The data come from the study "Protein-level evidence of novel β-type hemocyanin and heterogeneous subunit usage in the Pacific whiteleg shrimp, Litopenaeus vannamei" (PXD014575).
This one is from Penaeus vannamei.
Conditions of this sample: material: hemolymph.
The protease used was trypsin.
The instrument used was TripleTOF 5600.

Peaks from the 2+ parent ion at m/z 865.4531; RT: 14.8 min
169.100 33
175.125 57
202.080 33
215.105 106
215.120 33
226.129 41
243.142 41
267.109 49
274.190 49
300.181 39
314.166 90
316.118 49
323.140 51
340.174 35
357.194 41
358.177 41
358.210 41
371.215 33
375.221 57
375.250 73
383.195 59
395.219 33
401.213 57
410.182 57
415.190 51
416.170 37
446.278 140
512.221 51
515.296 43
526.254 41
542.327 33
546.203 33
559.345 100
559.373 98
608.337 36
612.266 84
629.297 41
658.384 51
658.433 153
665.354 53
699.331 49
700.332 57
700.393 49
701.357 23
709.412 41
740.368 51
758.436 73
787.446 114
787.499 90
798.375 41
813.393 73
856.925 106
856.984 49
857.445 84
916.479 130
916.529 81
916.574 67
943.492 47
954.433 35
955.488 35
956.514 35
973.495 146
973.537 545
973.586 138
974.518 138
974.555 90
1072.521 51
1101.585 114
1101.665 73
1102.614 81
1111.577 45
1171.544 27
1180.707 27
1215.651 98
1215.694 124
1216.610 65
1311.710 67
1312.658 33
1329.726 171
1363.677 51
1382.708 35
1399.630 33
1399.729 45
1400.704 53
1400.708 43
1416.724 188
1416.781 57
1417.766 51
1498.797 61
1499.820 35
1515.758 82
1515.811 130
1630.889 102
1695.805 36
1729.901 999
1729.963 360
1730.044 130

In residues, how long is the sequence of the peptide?
16 amino acid residues.

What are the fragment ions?
ion	m/z
y2	274.190
y4	446.278
y5	559.345
y6	658.433
y9	973.537
y11	1215.651
y11(2+)	608.337
y12	1329.726
y12(2+)	665.354
y13	1416.724
y14	1515.811
b2	215.105
b3	314.166
b6	629.297
b11	1171.544
y3-17	358.210
y5-17	542.327
y9-17	956.514
y12-18	1311.710
y13-17	1399.729
y14-17	1498.797
b4-18	383.195
b6-17	612.266
b7-17	740.368
prec	1729.901

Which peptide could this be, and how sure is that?
1. VDVSNNKGEEVLATVR [confident]

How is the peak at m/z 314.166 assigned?
The ion observed at m/z 314.166 is b3. It represents the first 3 residues (VDV), charge 1+.

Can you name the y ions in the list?
y2, y4, y5, y6, y9, y11, y12, y13 and y14.

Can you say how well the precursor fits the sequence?
Taking 865.4576 as the calculated m/z, the error equals -5.2 ppm.

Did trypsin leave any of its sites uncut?
1, C-terminal to K7.